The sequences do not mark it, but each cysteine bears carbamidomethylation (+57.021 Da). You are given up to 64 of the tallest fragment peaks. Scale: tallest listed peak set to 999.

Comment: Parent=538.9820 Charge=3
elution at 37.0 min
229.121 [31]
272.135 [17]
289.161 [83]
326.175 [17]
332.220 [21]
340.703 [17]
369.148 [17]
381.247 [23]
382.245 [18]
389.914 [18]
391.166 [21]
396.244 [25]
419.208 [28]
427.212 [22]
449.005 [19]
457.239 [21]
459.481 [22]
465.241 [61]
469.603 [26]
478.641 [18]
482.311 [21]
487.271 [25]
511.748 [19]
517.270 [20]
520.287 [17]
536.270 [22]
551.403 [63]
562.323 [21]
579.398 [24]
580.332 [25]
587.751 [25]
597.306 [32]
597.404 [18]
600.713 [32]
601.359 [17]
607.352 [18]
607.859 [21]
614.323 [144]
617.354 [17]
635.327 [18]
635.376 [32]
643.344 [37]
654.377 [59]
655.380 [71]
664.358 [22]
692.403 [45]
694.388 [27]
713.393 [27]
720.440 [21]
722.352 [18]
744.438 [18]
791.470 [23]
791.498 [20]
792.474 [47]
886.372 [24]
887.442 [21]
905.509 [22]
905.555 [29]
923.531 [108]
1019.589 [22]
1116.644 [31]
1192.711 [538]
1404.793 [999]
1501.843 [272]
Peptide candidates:
  LPPDLRPLVPLDGGR [99%]
Modified residues: none
Formula: C73H123N21O20
Calculated monoisotopic mass: 1613.9253 Da
Precursor error: -0.7 ppm
Share of listed intensity explained: 67%
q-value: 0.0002
Peptide ends: one end was not made by the enzyme
Order not shown by the fragments: L5-R6, P7-L8, L11-D12, G13-R15
Peak assignments:
ion	m/z
y3-NH3	272.135
y3	289.161
y5	517.270
y6	614.323
internal PLVPLD	635.376
y12²⁺	654.377
b12-NH3²⁺	655.380
b6	692.403
y13-NH3²⁺	694.388
y7	713.393
y9-H2O	905.509
y9	923.531
y11	1192.711
y13	1404.793
y14	1501.843

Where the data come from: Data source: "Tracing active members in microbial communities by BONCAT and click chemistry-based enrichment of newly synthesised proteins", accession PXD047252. Organisms in this study: Saccharomyces cerevisiae and Escherichia coli str. K-12 substr. W3110. Recorded for this sample: extract: newly synthesised protein eluate (amino acid-blocked streptavidin beads). Digestion was done with trypsin. Instrument = Bruker Daltonics timsTOF series.